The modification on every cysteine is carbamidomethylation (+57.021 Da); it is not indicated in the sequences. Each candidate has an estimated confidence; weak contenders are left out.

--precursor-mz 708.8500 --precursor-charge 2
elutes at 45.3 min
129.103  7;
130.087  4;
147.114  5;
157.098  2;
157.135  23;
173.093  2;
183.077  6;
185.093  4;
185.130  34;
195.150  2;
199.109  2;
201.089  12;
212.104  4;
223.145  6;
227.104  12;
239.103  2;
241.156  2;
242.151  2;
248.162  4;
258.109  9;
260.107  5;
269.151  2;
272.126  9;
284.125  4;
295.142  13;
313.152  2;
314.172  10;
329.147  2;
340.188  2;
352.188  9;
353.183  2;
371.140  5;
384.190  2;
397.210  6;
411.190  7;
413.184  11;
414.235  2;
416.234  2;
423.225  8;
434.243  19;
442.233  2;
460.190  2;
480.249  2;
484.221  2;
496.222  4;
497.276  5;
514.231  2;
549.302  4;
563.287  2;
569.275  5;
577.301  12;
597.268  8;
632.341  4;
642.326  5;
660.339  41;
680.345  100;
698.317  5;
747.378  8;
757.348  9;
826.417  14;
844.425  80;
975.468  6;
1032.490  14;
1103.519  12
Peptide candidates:
1) LAEAGMPSPEWTK	confident, 99%
Modifications: none
Chemical formula: C63H97N15O20S
Calculated monoisotopic mass: 1415.6755 Da
Share of listed intensity explained: 64%
From protein: Pseudouridylate synthase TRUB1 (TRUB1, Q8WWH5)
Stretches of unproven order: L1-A2
Assigned peaks:
y1-H2O+ 129.10
y1-NH3+ 130.09
y1+ 147.11
internal PS-CO 157.10
a2+ 157.14
internal AE-CO 173.09
internal AE-H2O 183.08
internal PS 185.09
b2+ 185.13
internal PE-CO 199.11
internal AE 201.09
internal PE 227.10
y2+ 248.16
internal EAG 258.11
internal AGM 260.11
internal AEA 272.13
b3+ 314.17
internal AEAG 329.15
internal PSPE 411.19
internal PEW 413.18
a5+ 414.24
y3-H2O+ 416.23
y3+ 434.24
b5+ 442.23
internal PEWT 514.23
y4+ 563.29
internal PSPEW 597.27
y5-H2O+ 642.33
y5+ 660.34
internal PSPEWT 698.32
y6+ 747.38
y7-H2O+ 826.42
y7+ 844.43
y8+ 975.47
y9+ 1032.49
y10+ 1103.52

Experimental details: Species of origin: Homo sapiens. Fragmentation = HCD.